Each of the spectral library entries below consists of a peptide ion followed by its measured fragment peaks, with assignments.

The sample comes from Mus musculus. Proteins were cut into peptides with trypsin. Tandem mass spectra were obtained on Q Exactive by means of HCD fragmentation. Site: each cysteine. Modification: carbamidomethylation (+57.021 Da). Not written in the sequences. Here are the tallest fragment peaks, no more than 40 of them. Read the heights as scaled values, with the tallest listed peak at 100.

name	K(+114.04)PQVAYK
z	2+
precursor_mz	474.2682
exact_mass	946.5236
# Ion m/z  norm. int. %  ion
67.570  8
70.066  28  imm. P
72.081  12  imm. V
74.061  15
84.045  12  imm. Q-NH3
84.081  100  imm. K-NH3
86.097  32
87.056  10
101.071  16  imm. Q
102.055  3
110.071  17
115.050  10
129.102  36  y(1)-H2O
129.111  3
130.086  12  y(1)-NH3
136.076  12  imm. Y
141.101  14
145.097  7
147.113  26  y(1)
173.128  83
175.119  10
201.123  15
274.187  3
310.175  8  y(2)
340.198  4  b(2)
353.202  3  y(6)(2+)
381.211  8  y(3)
417.246  7
417.715  3
445.758  17
468.259  7  b(3)
480.282  3  y(4)
487.215  3
502.324  3
517.552  3
631.379  3
638.365  6  b(5)
705.389  19  y(6)
731.463  3
746.402  29
Match confidence: almost certain, 99%